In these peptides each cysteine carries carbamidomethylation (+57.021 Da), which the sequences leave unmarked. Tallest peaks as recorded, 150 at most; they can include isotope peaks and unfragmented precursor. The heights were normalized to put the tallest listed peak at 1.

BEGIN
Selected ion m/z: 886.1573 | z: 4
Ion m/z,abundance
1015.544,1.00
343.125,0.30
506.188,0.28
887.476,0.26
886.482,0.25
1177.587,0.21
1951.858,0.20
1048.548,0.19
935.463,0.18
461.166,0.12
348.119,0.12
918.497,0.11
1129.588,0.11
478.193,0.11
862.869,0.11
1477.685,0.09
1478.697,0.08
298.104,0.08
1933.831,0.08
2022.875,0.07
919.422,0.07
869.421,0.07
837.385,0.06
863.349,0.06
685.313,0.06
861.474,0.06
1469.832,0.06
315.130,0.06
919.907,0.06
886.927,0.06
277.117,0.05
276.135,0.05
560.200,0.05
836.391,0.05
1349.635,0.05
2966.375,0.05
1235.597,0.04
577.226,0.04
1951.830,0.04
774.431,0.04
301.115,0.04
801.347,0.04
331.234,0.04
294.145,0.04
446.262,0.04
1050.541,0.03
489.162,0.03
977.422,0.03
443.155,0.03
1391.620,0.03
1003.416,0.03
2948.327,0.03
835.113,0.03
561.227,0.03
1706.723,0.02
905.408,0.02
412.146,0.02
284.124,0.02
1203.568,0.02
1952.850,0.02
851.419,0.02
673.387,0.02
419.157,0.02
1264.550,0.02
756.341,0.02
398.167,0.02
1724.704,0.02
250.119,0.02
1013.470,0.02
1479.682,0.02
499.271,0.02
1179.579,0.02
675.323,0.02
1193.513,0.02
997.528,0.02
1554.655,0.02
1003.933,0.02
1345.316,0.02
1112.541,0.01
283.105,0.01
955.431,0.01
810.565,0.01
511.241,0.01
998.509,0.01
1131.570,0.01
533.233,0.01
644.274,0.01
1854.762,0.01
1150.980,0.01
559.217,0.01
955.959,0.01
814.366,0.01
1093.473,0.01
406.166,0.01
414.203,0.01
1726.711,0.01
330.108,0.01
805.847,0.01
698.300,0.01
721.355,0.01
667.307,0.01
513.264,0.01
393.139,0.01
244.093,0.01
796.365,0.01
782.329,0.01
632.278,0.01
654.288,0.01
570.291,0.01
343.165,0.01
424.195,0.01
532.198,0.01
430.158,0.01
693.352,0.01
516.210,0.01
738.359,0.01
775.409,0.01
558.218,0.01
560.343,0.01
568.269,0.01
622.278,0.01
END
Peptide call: [Acetyl]-ADNYAPADNYTLSGHHSNGSANLNPGSTNLDALK (probable)
Elemental formula: C149H225N45O56
Mass error: -4.0 ppm
Explained intensity: 39%
Cleavages seen: 12 of 33
Species: Sordaria macrospora
Precursor neutral mass: 3540.600 Da
Residues whose order the peaks leave open: A1-N3, P6-A21, N22-L23, N29-L30, A32-K34
Ions assigned: internal PAD (284.124) | internal ADN (301.115) | a3 (315.130) | y3 (331.234) | b3 (343.125) | internal NLD (343.165) | internal DNY (393.139) | internal PADN (398.167) | internal NLDA (414.203) | y4 (446.262) | a4 (478.193) | b4-NH3 (489.162) | y10-H2O^2+ (499.271) | b4 (506.188) | b5-H2O (559.217) | b5-NH3 (560.200) | internal PADNY (561.227) | internal PGSTNL (570.291) | b5 (577.226) | y6 (673.387) | y7 (774.431) | y8 (861.474) | y9 (918.497) | y10-H2O (997.528) | y10-NH3 (998.509) | y10 (1015.544) | b21^2+ (1093.473) | y11 (1129.588)

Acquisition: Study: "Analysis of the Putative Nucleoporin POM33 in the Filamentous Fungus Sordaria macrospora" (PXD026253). This sample is of Sordaria macrospora origin. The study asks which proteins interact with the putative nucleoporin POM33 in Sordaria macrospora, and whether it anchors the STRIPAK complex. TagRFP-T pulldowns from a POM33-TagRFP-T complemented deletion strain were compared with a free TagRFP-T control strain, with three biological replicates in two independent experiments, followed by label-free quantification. Digestion was done with trypsin. Mass spectrometer: Q Exactive HF. These are deconvoluted peaks, so an ion of higher charge, the precursor included, can appear at its 1+ m/z.